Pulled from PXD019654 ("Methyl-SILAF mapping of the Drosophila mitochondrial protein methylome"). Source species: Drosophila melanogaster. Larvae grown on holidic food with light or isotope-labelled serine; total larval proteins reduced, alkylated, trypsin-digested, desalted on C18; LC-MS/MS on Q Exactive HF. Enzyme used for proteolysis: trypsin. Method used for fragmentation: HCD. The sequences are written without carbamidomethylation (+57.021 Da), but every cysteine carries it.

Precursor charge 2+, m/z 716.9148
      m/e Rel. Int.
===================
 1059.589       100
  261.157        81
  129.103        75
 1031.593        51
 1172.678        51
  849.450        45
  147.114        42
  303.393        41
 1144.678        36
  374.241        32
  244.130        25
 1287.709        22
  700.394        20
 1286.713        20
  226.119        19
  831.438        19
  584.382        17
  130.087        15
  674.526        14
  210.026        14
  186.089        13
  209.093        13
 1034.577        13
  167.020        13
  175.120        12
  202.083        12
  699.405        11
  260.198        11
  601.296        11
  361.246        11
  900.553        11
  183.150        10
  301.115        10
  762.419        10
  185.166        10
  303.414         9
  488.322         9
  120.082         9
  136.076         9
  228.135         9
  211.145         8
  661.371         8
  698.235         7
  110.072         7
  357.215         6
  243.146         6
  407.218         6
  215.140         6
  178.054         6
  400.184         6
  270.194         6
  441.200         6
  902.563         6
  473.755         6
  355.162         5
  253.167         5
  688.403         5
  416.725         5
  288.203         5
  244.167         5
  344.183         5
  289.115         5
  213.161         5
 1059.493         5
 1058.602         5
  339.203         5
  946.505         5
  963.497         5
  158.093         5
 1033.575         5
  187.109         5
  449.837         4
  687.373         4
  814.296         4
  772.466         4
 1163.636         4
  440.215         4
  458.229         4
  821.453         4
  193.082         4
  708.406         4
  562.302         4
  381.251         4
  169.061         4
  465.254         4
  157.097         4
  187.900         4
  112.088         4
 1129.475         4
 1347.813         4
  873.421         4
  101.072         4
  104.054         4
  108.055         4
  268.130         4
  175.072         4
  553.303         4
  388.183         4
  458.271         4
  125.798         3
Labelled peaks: 147.114 y1 +K, 261.157 y2 +N, 374.241 y3 +I, 584.382 y5 +PI, 772.466 y7 +TS, 1163.636 y10 +EYV, 270.194 b2 +LR, 562.302 b4 +EY, 661.371 b5 +V, 762.419 b6 +T, 849.450 b7 +S, 946.505 b8 +P, 473.755 b8(2+), 1059.589 b9 +I, 1172.678 b10 +I, 1286.713 b11 +N, 129.103 y1-H2O, 130.087 y1-NH3, 243.146 y2-H2O, 244.130 y2-NH3, 357.215 y3-NH3, 253.167 b2-NH3, 831.438 b7-H2O, 821.453 a7, 1031.593 a9, 1144.678 a10, 708.406 prec-NH3(2+), 183.150 int. PI-CO, 211.145 int. PI, 228.135 int. IN, 112.088 R-NH3 immonium, 136.076 Y immonium, 1287.709 b11 M+1
Top hit: LREYVTSPIINK
Posterior probability: 0.99
Not ruled out: none
Modifications: none | Molecular formula: C65H109N17O19 | Monoisotopic mass: 1431.8086 Da | Precursor mass error: +4.5 ppm | Explained intensity: 60% | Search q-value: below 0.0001 | Protein match: ATP synthase subunit O, mitochondrial (ATPsynO, Q24439) | Measured neutral mass: 1431.815 Da